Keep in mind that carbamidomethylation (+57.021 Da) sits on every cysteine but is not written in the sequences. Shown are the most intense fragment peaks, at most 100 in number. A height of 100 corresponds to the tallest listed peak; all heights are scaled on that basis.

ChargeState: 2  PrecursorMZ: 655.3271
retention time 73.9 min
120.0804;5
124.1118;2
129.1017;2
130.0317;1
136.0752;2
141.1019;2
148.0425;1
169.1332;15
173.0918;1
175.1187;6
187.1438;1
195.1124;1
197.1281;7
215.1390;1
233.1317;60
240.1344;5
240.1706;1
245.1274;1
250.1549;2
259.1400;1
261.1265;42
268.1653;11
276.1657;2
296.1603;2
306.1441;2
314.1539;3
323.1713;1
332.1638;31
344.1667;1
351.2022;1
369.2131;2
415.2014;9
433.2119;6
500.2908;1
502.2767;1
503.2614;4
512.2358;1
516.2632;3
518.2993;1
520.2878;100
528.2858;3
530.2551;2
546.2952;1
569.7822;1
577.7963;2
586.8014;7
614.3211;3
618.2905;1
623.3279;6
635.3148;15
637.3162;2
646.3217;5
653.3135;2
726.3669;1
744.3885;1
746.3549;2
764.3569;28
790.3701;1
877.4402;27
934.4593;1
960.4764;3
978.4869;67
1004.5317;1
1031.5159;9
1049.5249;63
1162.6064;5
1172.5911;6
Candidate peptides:
#1 M(+15.99)LATLEDPFTR 99%
Modified residues: oxidation on M1 | Theoretical neutral mass: 1308.6384 Da | Precursor mass error: +1.0 ppm | Cleavages seen: 9 of 10 | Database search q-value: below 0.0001
Ion assignments: 175.12 [y1]; 276.17 [y2]; 520.29 [y4]; 635.31 [y5]; 764.36 [y6]; 877.44 [y7]; 978.49 [y8]; 1049.52 [y9]; 1162.61 [y10]; 261.13 [b2]; 332.16 [b3]; 433.21 [b4]; 546.30 [b5]; 790.37 [b7]; 259.14 [y2-NH3]; 502.28 [y4-H2O]; 503.26 [y4-NH3]; 618.29 [y5-NH3]; 960.48 [y8-H2O]; 1031.52 [y9-H2O]; 516.26 [y9-H2O 2+]; 197.13 [b2-CH4SO]; 268.17 [b3-CH4SO]; 314.15 [b3-H2O]; 369.21 [b4-CH4SO]; 415.20 [b4-H2O]; 528.29 [b5-H2O]; 726.37 [b7-CH4SO]; 233.13 [a2]; 518.30 [a5]; 623.33 [prec-CH4SO 2+]; 646.32 [prec-H2O 2+]; 173.09 [int(AT)]; 187.14 [int(TL-CO)]; 215.14 [int(TL)]; 245.13 [int(PF)]; 120.08 [Imm-F]

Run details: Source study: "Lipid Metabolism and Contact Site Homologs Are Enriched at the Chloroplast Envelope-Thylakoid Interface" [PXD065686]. organism=Lathyrus oleraceus. The digest was prepared with trypsin. For these measurements the instrument was Orbitrap Eclipse.